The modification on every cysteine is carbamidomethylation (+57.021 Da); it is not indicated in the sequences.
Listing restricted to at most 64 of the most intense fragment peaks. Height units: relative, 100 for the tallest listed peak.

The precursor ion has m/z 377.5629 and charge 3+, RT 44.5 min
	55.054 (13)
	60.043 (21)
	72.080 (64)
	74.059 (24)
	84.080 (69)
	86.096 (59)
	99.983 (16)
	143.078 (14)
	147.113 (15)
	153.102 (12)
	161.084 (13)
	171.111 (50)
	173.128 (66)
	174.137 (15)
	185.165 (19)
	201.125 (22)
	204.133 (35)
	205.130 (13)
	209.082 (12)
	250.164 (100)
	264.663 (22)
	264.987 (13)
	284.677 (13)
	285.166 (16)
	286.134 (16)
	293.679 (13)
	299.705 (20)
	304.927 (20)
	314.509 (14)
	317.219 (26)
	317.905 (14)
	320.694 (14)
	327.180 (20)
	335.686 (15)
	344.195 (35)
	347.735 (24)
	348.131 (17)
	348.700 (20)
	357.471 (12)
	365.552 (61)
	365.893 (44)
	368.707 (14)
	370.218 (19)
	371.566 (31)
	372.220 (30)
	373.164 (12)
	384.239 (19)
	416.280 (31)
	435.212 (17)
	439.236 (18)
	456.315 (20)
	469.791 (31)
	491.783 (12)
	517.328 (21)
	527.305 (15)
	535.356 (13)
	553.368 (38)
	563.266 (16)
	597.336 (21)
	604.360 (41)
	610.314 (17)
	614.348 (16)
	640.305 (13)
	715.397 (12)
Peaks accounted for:
immonium S 60.04
immonium V 72.08
y1(2+) 74.06
immonium K-NH3 84.08
immonium L/I 86.10
y1 147.11
y2 204.13
y5-H2O(2+) 250.16
y6-H2O(2+) 293.68
y3 317.22
precursor-H2O(3+) 371.57
y4 416.28
y5 517.33
y6 604.36
b6 614.35
b7 715.40
Best candidate: LKDVASTVLGK [0.98]
PTMs: none; Elemental formula: C50H91N13O16; Monoisotopic mass: 1129.6707 Da; Intensity explained: 37%; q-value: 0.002; Organism: Haloferax mediterranei; Measured neutral mass: 1129.667 Da

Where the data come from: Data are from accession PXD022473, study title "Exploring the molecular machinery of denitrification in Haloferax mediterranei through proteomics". Material from Haloferax mediterranei ATCC 33500 was analysed. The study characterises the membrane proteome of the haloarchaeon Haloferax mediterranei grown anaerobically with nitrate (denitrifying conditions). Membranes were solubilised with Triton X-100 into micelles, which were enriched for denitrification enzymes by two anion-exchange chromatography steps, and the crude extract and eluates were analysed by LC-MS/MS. The proteins had been digested by trypsin. Fragmentation was carried out by CID.